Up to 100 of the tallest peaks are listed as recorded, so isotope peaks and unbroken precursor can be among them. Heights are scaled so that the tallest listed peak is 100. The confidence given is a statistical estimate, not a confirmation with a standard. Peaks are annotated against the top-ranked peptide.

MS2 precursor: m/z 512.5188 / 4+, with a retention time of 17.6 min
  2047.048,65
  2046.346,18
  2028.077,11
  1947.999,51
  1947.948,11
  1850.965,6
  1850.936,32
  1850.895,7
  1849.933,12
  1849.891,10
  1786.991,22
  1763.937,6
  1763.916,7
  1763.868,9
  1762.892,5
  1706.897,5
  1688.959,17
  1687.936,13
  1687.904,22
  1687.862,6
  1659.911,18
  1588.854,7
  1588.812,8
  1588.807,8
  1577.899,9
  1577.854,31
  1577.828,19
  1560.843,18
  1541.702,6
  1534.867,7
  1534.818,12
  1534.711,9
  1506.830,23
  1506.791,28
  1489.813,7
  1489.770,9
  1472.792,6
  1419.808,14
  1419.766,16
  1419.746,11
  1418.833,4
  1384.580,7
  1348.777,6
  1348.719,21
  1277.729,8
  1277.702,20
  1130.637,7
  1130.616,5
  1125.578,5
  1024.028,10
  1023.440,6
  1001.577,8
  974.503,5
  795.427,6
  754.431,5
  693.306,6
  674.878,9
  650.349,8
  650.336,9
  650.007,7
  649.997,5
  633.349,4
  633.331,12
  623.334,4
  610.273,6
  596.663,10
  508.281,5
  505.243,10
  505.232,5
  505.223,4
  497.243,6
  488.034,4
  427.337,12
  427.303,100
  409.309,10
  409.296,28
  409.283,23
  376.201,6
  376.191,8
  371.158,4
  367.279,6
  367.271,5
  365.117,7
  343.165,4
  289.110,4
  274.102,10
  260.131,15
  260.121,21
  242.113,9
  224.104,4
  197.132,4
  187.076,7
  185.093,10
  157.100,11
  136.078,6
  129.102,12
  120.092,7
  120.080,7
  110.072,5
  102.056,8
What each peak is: 376.191 = y3+, 505.232 = y4+, 633.331 = y5+, 1001.577 = y8+, 1130.637 = y9+, 1277.702 = y10+, 1348.719 = y11+, 674.878 = y11++, 1419.766 = y12+, 1506.791 = y13+, 1577.828 = y14+, 1706.897 = y15+, 1763.916 = y16+, 1850.936 = y17+, 1947.999 = y18+, 974.503 = y18++, 649.997 = y18+++, 197.132 = b2+, 1489.770 = y13-NH3+, 1560.843 = y14-NH3+, 610.273 = b7-H2O+, 1024.028 = p++, 2047.048 = p+, 224.104 = internal-PSG-H2O, 242.113 = internal-PSG, 274.102 = internal-SGE, 371.158 = internal-PSGE, 102.056 = immonium E, 120.080 = immonium F, 650.336 = y18+++ iso1
Sequence: VPSGEASAAFERLVKENSR, 99%
Molecular formula: C87H143N27O30
Theoretical neutral mass: 2046.0494 Da
Mass error: -1.6 ppm
Explained intensity: 36%
Bonds covered: 14 of 18
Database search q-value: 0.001
Source protein: TNFAIP3-interacting protein 1 (TNIP1, Q15025)
Location: 16-34
Observed mass: 2046.046 Da

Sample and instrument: The origin of the sample is Homo sapiens. Experimental condition: run type: fraction series; strain: IHW09072; material: HLA-homozygous B lymphoblastoid cells; medium: RPMI with 15% fetal bovine serum and sodium pyruvate; extract: HLA-DQ-bound peptides (SPVL3 antibody affinity eluate); fraction: RP-HPLC fraction 22. Protease treatment was omitted before the peptides were measured. Instrument used: TripleTOF 5600.